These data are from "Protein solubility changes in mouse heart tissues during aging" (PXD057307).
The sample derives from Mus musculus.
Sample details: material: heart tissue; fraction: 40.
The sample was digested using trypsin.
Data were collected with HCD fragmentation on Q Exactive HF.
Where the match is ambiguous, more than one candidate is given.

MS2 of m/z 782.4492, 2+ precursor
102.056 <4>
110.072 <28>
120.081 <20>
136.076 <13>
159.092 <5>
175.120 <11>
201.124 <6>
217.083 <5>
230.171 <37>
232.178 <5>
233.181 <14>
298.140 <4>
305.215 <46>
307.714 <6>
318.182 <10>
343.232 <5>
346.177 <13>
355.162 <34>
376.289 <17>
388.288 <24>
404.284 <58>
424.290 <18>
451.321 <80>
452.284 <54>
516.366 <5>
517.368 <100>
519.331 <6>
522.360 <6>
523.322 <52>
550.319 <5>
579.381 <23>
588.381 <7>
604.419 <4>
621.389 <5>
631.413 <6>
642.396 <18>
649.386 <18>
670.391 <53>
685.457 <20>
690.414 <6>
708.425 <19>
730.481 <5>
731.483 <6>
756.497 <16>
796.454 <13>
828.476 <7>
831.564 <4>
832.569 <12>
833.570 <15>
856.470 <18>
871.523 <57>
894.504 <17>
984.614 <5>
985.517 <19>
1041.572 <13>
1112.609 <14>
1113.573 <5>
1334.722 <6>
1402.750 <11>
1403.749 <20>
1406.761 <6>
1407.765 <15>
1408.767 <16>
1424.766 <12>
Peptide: (+304.21)-FAFWEQK(+304.21)
How sure: 99%
Modified residues: a TMTpro tag on the N-terminus and a TMTpro tag on K7
Calculated mass: 1562.8742 Da
Precursor mass error: +6.1 ppm
Cleavages seen: 6 of 6
From protein: Unconventional myosin-XVIIIa (Myo18a, A0A4Y5WWJ7)
Protein positions: 7-13
Organism: Mus musculus
Stretches of unproven order: none
Peak assignments:
m/z 102.056: immonium E
m/z 120.081: immonium F
m/z 159.092: immonium W
m/z 305.215: cleaved tag
m/z 424.290: a1+
m/z 451.321: y1+
m/z 452.284: b1+
m/z 523.322: b2+
m/z 579.381: y2+
m/z 642.396: a3+
m/z 670.391: b3+
m/z 690.414: y3-H2O+
m/z 708.425: y3+
m/z 828.476: a4+
m/z 856.470: b4+
m/z 894.504: y4+
m/z 985.517: b5+
m/z 1041.572: y5+
m/z 1112.609: y6+
m/z 1113.573: b6+